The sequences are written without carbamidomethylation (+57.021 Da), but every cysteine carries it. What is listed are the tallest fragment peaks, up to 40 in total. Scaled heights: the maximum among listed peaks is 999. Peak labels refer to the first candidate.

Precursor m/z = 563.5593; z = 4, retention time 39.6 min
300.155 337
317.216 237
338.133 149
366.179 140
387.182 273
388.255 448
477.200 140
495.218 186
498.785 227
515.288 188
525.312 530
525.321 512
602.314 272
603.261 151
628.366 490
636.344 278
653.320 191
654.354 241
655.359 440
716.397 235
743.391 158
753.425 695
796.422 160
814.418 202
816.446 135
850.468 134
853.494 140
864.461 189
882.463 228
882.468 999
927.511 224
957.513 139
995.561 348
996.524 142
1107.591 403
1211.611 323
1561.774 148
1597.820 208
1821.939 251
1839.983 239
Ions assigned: y3 +GLK at 317.216, y4 +A at 388.255, y5 +H at 525.312, y6 +E at 654.354, y7 +V at 753.425, y8 +E at 882.468, y9 +I at 995.561, y11 +SE at 1211.611, y15 at 1597.820, b3 +LAD at 300.155, b9 at 927.511, b19 2+ at 996.524, y6-H2O at 636.344, y8-H2O at 864.461, y17-NH3 at 1821.939, VEH internal at 366.179, EVEH internal at 495.218
Best match: LADILKDTGLSEIEVEHAGLK (50%) / IADILKDTGLSEIEVEHAGLK (50%)
Observed mass: 2250.208 Da

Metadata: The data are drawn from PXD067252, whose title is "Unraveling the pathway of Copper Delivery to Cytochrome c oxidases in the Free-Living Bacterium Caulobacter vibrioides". Material from Caulobacter vibrioides NA1000 was analysed. Sample conditions: strain: NA1000; material: whole cells. Digestion was done with trypsin. Spectrometer: timsTOF Pro.